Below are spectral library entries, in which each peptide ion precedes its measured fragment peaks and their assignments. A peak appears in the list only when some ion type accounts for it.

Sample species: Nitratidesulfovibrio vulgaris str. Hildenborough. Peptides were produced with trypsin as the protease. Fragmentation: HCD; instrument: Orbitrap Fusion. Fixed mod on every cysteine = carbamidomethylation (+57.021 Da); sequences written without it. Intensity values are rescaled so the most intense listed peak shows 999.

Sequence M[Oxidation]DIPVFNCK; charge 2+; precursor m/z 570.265
129.103 376 "y1-H2O"
133.044 140 "immonium C(cam)"
147.113 137 "y1"
263.071 419 "b2"
312.155 265 "b3-CH4SO"
376.155 376 "b3"
568.258 357 "y4"
747.357 103 "y6-NH3"
764.382 999 "y6"
Reliability: 99%

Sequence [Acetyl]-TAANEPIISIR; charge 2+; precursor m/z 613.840
197.093 456 "b2-H2O"
215.103 67 "b2"
244.093 63 "int(NE)"
286.141 187 "b3"
375.237 212 "y3"
488.323 68 "y4"
529.227 63 "b5"
698.459 999 "y6"
827.500 324 "y7"
941.545 381 "y8"
Reliability: 99%

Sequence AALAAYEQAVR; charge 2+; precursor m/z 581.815
115.087 100 "a2"
136.076 75 "immonium Y"
143.082 148 "b2"
157.134 124 "int(AL-CO)"
158.093 132 "y1-NH3"
175.120 174 "y1"
185.129 137 "int(AL)"
256.167 408 "b3"
327.204 159 "b4"
345.226 61 "y3"
473.285 156 "y4"
602.329 253 "y5"
765.393 714 "y6"
836.430 999 "y7"
907.468 891 "y8"
1020.551 149 "y9"
Reliability: 99%